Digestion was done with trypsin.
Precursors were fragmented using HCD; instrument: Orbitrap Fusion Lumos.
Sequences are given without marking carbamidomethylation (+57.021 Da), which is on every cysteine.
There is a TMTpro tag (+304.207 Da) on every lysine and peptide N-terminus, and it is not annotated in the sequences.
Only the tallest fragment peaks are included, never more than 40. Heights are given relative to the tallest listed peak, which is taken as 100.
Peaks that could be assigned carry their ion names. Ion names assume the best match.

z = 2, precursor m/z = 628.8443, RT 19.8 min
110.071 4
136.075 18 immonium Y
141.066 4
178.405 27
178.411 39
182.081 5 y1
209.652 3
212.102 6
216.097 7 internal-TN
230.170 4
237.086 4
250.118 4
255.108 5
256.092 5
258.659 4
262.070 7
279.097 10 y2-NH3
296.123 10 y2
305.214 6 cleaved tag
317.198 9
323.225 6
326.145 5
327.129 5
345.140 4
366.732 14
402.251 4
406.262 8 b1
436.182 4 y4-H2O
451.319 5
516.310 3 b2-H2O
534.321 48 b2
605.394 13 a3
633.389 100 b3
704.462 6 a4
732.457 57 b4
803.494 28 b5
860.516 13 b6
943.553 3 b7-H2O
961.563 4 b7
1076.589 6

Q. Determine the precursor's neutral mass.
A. The neutral mass is 1255.674 Da, from (m/z − 1.00728) × 2.

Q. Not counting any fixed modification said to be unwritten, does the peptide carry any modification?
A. None to report.

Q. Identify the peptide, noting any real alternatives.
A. TQVVAGTNY
Assignment confidence: 99%